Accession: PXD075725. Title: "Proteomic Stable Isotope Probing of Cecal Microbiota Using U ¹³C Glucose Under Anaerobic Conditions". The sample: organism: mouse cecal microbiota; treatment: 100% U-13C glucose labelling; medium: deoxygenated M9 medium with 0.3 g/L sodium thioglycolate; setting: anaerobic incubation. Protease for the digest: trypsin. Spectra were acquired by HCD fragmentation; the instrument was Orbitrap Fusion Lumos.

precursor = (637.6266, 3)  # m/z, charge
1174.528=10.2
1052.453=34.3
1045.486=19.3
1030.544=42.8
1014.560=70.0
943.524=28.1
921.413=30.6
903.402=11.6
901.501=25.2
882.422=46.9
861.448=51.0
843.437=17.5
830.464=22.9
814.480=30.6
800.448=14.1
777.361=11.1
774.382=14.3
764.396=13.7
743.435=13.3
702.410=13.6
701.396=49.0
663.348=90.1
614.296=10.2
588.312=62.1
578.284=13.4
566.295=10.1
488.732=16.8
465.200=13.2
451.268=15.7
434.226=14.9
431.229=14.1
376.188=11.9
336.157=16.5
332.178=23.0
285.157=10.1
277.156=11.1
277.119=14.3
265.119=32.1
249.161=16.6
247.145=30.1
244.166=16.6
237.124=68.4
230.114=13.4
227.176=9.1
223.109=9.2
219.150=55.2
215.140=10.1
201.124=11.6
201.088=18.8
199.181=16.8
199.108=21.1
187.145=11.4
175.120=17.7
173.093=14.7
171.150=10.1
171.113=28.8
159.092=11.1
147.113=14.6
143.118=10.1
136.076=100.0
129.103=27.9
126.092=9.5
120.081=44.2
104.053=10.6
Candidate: YSISNTAEYGDYITGEK, highly likely
Modifications: none; Formula: C84H123N19O32; Calculated mass: 1909.8582 Da; Explained intensity: 16%; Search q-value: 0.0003; Stretches of unproven order: Y1-A7, G10-I13, T14-E16
Identified fragments: 129.10 [y1-H2O+]; 136.08 [Y immonium]; 147.11 [y1+]; 223.11 [a2+]; 434.23 [y4+]; 882.42 [y8+]; 1045.49 [y9+]; 1174.53 [y10+]
Further peaks fit a co-eluting peptide: AEYLHYSGMPTPDYIR (3+), giving 175.12 [y1+]; 201.09 [b2+]; 451.27 [y3+]; 566.30 [y4+]; 614.30 [b5+]; 663.35 [y5+]; 764.40 [y6+]; 777.36 [b6+]; 861.45 [y7+]; 921.41 [b8+]; 1052.45 [b9+]